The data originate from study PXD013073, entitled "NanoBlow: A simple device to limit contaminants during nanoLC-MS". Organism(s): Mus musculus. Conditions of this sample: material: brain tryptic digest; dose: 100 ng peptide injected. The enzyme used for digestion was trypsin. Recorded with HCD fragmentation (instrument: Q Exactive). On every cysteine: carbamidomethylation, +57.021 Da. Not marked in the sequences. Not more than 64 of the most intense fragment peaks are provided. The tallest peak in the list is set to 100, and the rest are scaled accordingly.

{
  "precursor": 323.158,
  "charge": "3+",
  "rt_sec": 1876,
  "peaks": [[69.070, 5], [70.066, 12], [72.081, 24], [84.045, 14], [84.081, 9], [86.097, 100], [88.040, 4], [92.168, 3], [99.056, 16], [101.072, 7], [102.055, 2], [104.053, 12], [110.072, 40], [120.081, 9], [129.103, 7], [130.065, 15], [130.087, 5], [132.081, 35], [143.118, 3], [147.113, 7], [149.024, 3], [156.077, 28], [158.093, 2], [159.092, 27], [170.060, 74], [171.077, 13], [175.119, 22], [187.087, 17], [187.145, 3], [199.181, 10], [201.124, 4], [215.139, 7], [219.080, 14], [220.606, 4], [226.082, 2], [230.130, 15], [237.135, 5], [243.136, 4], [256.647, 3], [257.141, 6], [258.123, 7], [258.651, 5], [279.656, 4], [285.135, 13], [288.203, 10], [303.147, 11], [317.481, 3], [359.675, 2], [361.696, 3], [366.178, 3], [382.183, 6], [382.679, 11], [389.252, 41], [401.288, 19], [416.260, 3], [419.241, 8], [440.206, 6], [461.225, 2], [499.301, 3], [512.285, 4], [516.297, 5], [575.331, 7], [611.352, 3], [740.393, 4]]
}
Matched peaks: no assignments
Peptide call: unassigned
Measured neutral mass: 966.452 Da